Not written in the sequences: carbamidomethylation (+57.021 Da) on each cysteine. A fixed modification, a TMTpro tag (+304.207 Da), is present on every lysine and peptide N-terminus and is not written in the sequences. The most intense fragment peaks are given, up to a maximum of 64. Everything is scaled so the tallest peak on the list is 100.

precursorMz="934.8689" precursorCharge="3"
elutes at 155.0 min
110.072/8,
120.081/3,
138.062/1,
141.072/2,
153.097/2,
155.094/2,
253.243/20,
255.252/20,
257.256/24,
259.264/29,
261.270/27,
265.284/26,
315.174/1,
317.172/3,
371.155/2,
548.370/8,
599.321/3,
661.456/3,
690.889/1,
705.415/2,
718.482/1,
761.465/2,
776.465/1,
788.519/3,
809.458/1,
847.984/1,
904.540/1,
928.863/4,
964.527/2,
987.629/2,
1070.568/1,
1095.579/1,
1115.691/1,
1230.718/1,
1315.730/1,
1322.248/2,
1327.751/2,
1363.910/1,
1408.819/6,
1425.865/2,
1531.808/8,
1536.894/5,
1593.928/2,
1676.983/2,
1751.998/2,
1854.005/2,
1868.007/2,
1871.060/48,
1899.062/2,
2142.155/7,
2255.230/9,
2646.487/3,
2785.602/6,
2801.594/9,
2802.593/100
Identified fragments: 548.370 [y2+ +PK]; 661.456 [y3+ +I]; 904.540 [y5+ +QD]; 1531.808 [y11+]; 761.465 [b4+]; 987.629 [b6+ +LL]; 1115.691 [b7+ +Q]; 1536.894 [b11+]; 1593.928 [b12+ +G]; 847.984 [b13++ +T]; 1751.998 [b14+ +G]; 1899.062 [b15+ +F]; 2142.155 [b17+ +QD]; 2255.230 [b18+ +I]; 1676.983 [b13-H2O+]; 1871.060 [a15+]; 928.863 [precursor-H2O+++]; 2802.593 [precursor+]; 110.072 [imm. H]; 120.081 [imm. F]
Top hit: EILTLLQGVHQGTGFQDIPK
Reliability: 99%
Other candidates: none close
Elemental formula: C115[13C]14H210N28[15N]4O36
Intensity explained: 50%
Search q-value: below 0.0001
Protein match: Translin (TSN, P97891)
Location: 37-56
Organism: Cricetulus griseus
Precursor neutral mass: 2801.585 Da

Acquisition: Organism: Cricetulus griseus. Sample details: run type: fraction series; strain: CHO-K1 GS; material: cells; extract: tryptic peptides, high pH reversed-phase fraction; fraction: fraction 4. Protease for the digest: trypsin. These spectra were measured on timsTOF Pro.